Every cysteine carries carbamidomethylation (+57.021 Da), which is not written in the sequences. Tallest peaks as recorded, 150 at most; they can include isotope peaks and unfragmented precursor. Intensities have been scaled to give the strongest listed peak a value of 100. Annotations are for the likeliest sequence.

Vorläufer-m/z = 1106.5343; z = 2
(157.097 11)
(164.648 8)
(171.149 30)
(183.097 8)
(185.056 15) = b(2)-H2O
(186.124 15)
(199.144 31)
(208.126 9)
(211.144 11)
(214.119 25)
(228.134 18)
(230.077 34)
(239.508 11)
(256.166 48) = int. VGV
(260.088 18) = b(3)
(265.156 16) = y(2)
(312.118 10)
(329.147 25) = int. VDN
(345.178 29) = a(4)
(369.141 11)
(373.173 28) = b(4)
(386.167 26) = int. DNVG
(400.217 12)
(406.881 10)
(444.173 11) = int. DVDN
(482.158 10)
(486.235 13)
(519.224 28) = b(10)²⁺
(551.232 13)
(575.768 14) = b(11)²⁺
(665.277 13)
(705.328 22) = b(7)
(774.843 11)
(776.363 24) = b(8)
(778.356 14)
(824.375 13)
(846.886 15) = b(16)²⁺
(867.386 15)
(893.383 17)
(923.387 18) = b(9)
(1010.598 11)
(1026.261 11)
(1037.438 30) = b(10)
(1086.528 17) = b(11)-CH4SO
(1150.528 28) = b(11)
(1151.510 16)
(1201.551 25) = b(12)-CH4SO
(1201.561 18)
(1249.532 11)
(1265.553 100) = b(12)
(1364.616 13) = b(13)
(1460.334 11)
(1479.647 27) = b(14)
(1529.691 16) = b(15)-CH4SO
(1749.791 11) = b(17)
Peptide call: DSGIKGM[Oxidation]AM[Oxidation]NLDVDNVGVVVF
Confidence: 0.99
Modifications: oxidation on M7 and oxidation on M9; Chemical formula: C94H154N24O33S2; Backbone bonds with an ion: 13 of 20; Source protein: ATP synthase subunit alpha, mitochondrial (atp-1, Q9XXK1); Residues: 84-104; Species: Caenorhabditis elegans; Measured neutral mass: 2211.054 Da; Order taken from the database: D1-G3, K5-M7, N15-V16, V20-F21

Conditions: The analysed material came from Caenorhabditis elegans. Conditions of this sample: strain: syp-4::ha(ie29); gfp::cosa-1(meIs8); genotype: HA-tagged SYP-4, GFP-tagged COSA-1; material: meiotic nuclei from germline; time: young adult (48 hours after L1); medium: peptone-enriched nematode growth medium with E. coli OP50; treatment: bait: anti-HA antibody (SYP-4::HA); extract: anti-HA immunoprecipitation, in-gel digestion. Cleaved with chymotrypsin.